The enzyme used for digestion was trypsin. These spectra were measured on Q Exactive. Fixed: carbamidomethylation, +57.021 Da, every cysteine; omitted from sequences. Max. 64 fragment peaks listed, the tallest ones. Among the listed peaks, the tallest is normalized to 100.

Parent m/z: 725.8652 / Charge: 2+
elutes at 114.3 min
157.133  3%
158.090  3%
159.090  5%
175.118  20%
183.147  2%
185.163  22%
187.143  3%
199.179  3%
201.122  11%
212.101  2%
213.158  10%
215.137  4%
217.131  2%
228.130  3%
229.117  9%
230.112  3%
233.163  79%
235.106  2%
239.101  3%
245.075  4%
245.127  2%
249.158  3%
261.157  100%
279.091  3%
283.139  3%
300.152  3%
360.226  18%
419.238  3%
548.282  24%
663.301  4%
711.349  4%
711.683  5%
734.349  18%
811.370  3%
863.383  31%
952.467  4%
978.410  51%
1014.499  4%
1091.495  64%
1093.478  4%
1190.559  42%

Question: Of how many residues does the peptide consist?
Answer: Residues: 12.

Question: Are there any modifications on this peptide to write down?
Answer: No modification to report.

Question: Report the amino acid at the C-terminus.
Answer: Arginine, R.

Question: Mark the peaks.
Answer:
- 175.118: y1
- 419.238: y3
- 548.282: y4
- 663.301: y5
- 734.349: y6
- 863.383: y7
- 978.410: y8
- 1091.495: y9
- 1190.559: y10
- 261.157: b2
- 360.226: b3
- 158.090: y1-NH3
- 233.163: a2
- 185.163: int(LV-CO)
- 201.122: int(LD-CO)
- 213.158: int(LV)
- 229.117: int(LD)
- 245.075: int(DE)

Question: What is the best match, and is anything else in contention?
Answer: FLVLDEADEMLR
Conf.: very strong

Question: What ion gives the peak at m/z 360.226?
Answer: Peak m/z 360.226 -> b3: the first 3 residues (FLV), charge 1+.

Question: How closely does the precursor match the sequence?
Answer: Referenced to the computed m/z of 725.8660, the error is -1.0 ppm.